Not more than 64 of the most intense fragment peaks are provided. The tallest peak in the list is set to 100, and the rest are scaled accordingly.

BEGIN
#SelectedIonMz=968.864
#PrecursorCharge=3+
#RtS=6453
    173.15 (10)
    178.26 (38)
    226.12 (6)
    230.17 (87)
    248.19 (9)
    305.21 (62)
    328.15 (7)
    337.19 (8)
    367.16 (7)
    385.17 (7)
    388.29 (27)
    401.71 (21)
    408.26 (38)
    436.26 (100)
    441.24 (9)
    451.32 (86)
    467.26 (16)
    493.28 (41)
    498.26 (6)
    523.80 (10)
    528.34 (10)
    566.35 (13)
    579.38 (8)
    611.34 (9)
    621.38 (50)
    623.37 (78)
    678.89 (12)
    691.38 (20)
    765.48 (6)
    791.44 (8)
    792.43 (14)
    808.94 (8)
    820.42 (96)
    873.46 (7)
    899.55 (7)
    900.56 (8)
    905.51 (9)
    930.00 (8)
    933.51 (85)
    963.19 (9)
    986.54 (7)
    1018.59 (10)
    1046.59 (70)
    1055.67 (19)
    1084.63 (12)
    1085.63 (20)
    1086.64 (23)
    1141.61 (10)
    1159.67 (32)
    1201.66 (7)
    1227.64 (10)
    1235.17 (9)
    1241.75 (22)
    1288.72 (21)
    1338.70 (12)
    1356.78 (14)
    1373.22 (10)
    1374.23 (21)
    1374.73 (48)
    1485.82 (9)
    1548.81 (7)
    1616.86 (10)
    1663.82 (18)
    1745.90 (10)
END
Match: [TMTpro]-MGPTELLIEMEDWK[TMTpro]GDK[TMTpro] - 0.99
Elemental formula: C111[13C]21H213N23[15N]6O38S2; Intensity explained: 71%; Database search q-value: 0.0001; Taxon: Mus musculus
Peaks accounted for: 305.21 intact tag; 328.15 PTE internal; 385.17 GPTE internal; 408.26 a1; 436.26 b1; 441.24 PTEL internal; 451.32 y1; 493.28 b2; 528.34 y4^2; 566.35 y2; 621.38 y5^2; 623.37 y3; 678.89 y6^2; 691.38 b4; 791.44 DWK[TMTpro]G internal; 792.43 a5; 808.94 y8^2; 820.42 b5; 873.46 y9^2; 905.51 a6; 930.00 y10^2; 933.51 b6; 963.19 precursor-NH3^3; 986.54 y11^2; 1018.59 a7; 1046.59 b7; 1055.67 y4; 1141.61 b14^2; 1159.67 b8; 1227.64 b16^2; 1235.17 y16^2; 1241.75 y5; 1288.72 b9; 1356.78 y6; 1485.82 y7; 1548.81 b11; 1616.86 y8; 1663.82 b12; 1745.90 y9

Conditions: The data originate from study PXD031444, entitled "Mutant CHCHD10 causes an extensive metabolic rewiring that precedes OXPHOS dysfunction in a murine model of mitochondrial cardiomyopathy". Species sampled: Mus musculus. Sample conditions: material: heart. The proteins underwent trypsin digestion. Run on Orbitrap Fusion Lumos, fragmented with HCD.